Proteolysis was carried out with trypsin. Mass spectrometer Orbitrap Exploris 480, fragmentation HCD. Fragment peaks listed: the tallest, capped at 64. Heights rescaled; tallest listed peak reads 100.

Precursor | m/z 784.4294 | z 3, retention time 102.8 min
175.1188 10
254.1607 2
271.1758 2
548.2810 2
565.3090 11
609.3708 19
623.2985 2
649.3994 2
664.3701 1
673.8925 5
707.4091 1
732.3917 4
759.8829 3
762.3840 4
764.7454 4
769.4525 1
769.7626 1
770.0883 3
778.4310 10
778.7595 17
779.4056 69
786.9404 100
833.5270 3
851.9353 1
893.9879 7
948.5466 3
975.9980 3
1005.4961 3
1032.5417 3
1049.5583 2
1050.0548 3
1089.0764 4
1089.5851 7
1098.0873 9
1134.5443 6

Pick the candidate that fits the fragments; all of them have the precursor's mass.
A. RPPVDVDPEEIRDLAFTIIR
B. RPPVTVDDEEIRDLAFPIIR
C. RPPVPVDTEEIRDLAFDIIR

Answer: A

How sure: 99%
Fragment annotation:
y1+ 175.1188
y5+ 649.3994
y7+ 833.5270
y8+ 948.5466
y10++ 609.3708
y11++ 673.8925
y13++ 786.9404
y15++ 893.9879
y18++ 1049.5583
y19++ 1098.0873
y19+++ 732.3917
b2+ 254.1607
b5+ 565.3090
b6+ 664.3701
b7+ 779.4056
b9+ 1005.4961
b10+ 1134.5443
b13++ 759.8829
b15++ 851.9353
b17++ 975.9980
b18++ 1032.5417
b19++ 1089.0764
y2-NH3+ 271.1758
y19-NH3++ 1089.5851
b5-NH3+ 548.2810
b7-NH3+ 762.3840
prec-H2O+++ 778.4310
prec-NH3+++ 778.7595
int PPVDVD 623.2985
y18++ isotope 1050.0548